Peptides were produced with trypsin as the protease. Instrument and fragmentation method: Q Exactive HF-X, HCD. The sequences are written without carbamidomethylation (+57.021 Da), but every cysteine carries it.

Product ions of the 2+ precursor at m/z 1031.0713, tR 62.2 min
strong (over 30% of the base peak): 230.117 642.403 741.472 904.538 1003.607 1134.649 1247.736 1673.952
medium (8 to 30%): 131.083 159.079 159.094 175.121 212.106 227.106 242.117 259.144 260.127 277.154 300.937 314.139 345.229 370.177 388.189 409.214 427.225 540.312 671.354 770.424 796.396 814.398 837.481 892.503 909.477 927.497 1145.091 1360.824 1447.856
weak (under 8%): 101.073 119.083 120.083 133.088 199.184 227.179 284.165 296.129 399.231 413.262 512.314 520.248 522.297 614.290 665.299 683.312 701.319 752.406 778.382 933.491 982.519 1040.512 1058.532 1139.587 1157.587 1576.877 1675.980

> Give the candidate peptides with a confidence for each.
SATQPESILMVYVPTVAVR - 99%

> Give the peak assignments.
ion	m/z
y1+	175.121
y3+	345.229
y6+	642.403
y7+	741.472
y8+	904.538
y9+	1003.607
y10+	1134.649
y11+	1247.736
y12+	1360.824
y13+	1447.856
y15+	1673.952
y15++	837.481
b2+	159.079
b3+	260.127
b4+	388.189
b6+	614.290
b7+	701.319
b8+	814.398
b9+	927.497
b10+	1058.532
y16-H2O++	892.503
b3-H2O+	242.117
b4-H2O+	370.177
b7-H2O+	683.312
b8-H2O+	796.396
b9-H2O+	909.477
b11-H2O+	1139.587
a2+	131.083
int IL-CO	199.184
int TQ-H2O	212.106
int PE	227.106
int IL	227.179
int TQ	230.117
int PES-H2O	296.129
int PES	314.139
int PESI	427.225
int PESIL	540.312
int PESILM	671.354
immonium Q	101.073

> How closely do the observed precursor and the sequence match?
Referenced to the computed m/z of 1031.0561, the error is +14.8 ppm.